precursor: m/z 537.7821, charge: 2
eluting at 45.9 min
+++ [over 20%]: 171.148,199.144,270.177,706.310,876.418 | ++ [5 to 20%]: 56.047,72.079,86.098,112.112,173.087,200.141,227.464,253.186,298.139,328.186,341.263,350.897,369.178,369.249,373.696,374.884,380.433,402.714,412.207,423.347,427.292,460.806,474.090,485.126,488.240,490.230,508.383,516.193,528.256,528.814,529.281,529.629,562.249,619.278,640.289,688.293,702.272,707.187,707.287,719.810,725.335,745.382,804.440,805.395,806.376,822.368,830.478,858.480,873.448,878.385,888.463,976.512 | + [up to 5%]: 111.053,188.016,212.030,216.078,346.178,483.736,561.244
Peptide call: VVAVSEWER (prob. 0.99)
Modified residues: none
Molecular formula: C48H75N13O15
Calculated mass: 1073.5506 Da
Mass error: -0.8 ppm
Backbone bonds with an ion: 6 of 8
Measured neutral mass: 1073.550 Da
Stretches of unproven order: W7-R9
Assigned peaks: 72.079 is imm V, 171.148 is a2, 199.144 is b2, 270.177 is b3, 369.249 is b4, 488.240 is y8++, 490.230 is y3, 619.278 is y4, 688.293 is y5-H2O, 706.310 is y5, 805.395 is y6, 876.418 is y7

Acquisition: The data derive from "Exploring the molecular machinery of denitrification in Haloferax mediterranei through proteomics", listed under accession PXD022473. Source species: Haloferax mediterranei ATCC 33500. Sample conditions: strain: R-4 (ATCC 33500); material: membrane fraction (detergent micelles); genotype: wild type; treatment: anaerobic with 50 mM nitrate (denitrifying); time: 6 days anaerobic incubation; medium: 20% salt water with 0.5% yeast extract; extract: Triton X-100 solubilised membrane proteins; method: reversed-phase peptide LC, positive ESI QTOF, Auto MS/MS. Protease for the digest: trypsin. Fragmentation was carried out by CID.